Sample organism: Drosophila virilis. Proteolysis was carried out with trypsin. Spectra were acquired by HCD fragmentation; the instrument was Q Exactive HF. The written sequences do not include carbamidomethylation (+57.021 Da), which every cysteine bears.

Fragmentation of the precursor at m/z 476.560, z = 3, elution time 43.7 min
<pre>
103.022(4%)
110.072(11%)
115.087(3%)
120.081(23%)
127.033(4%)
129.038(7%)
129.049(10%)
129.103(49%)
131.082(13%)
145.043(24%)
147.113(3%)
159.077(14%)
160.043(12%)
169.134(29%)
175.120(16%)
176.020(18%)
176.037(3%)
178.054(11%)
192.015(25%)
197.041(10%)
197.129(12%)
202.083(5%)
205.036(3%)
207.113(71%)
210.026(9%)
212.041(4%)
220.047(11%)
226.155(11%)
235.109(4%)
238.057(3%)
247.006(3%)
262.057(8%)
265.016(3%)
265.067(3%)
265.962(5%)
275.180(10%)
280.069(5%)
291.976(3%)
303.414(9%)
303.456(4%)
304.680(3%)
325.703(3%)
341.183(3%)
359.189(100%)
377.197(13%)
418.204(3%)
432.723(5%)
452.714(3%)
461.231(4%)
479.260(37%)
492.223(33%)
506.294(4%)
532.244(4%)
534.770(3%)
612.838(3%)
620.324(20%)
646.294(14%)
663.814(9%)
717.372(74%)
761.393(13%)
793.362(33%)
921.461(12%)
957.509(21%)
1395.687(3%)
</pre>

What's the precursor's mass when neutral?
M = (m/z − 1.00728) × 3 = 1426.658 Da.

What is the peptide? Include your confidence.
TGSNFKFNNNER - 99%

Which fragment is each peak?
120.081 (immonium F) | 131.082 (a2+) | 159.077 (b2+) | 175.120 (y1+) | 418.204 (y3+) | 452.714 (y7-NH3++) | 461.231 (y7++) | 532.244 (y4+) | 534.770 (y8++) | 646.294 (y5+) | 663.814 (y11++) | 793.362 (y6+) | 921.461 (y7+)